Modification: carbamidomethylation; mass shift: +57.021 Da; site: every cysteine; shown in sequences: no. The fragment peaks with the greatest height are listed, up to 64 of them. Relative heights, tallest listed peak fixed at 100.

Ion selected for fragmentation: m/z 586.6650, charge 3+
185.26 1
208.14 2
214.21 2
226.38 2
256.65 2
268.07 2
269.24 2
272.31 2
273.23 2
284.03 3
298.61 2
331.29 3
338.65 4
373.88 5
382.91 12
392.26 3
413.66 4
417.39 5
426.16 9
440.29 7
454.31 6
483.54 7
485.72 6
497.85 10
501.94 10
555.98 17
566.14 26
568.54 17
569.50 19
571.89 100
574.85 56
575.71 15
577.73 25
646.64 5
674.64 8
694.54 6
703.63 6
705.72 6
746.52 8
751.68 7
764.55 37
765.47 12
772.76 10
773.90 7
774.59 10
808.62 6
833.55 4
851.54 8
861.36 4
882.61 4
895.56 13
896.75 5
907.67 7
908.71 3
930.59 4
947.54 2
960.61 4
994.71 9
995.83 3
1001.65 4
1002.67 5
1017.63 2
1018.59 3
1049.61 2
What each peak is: 764.55 y8; 382.91 y8^2; 851.54 y9; 426.16 y9^2; 577.73 y12^2; 392.26 b4; 705.72 b7; 907.67 b9; 454.31 b9^2; 994.71 b10; 497.85 b10^2; 746.52 y8-H2O; 833.55 y9-H2O; 765.47 y8+i; 908.71 b9+i; 995.83 b10+i
Sequences that fit: {"GK[+8.0142]VVLVTAMSPTPAGEGK[+8.0142]": 0.85}
PTMs: a heavy SILAC label on K2 and a heavy SILAC label on K18
Explained intensity: 27%
Bonds covered: 5 of 17
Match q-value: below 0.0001
Protein's organism: Staphylococcus aureus
Measured neutral mass: 1756.973 Da

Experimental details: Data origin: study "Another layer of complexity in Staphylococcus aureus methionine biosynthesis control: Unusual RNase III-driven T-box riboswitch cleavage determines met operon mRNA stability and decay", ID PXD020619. The sample was prepared from Staphylococcus aureus subsp. aureus str. Newman. The protease here was trypsin. The fragment scans are low resolution (about ±0.5 m/z).